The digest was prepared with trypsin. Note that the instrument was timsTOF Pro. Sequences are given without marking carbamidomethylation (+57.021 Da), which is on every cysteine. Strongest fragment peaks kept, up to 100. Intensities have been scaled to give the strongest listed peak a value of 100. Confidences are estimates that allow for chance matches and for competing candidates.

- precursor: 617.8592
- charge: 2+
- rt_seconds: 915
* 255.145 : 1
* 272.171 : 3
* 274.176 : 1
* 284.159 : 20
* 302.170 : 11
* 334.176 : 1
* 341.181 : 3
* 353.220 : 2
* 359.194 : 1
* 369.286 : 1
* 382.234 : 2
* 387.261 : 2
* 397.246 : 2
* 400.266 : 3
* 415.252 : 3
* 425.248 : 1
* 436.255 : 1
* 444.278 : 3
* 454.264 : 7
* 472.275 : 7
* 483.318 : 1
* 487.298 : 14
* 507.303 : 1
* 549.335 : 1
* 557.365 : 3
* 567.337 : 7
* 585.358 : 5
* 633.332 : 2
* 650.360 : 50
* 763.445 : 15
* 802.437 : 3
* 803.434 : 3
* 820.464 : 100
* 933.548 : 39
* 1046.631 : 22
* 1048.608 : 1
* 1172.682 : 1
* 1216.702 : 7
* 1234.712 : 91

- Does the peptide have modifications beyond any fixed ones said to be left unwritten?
  No, none.

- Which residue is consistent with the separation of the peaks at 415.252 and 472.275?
  Difference 57.023, in line with glycine (G) (residue mass 57.021).

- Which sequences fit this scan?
  TSLLGIYSKPR (prob. 0.99)

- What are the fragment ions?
  272.171: y2
400.266: y3
487.298: y4
650.360: y5
763.445: y6
820.464: y7
933.548: y8
1046.631: y9
567.337: y10++
302.170: b3
415.252: b4
472.275: b5
585.358: b6
255.145: y2-NH3
633.332: y5-NH3
803.434: y7-NH3
284.159: b3-H2O
397.246: b4-H2O
454.264: b5-H2O
274.176: a3
387.261: a4
444.278: a5
557.365: a6
1234.712: precursor
334.176: internal-GIY

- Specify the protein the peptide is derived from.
  beta-galactosidase (Amuc_0824, B2UQC2), residues 355 to 365.

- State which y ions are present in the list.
  y2, y3, y4, y5, y6, y7, y8, y9 and y10.

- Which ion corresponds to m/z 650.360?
  m/z 650.360 is due to y5, that is, the last 5 residues (YSKPR), charge 1+.

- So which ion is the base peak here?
  That peak, m/z 820.464, is y7: the last 7 residues (GIYSKPR), charge 1+.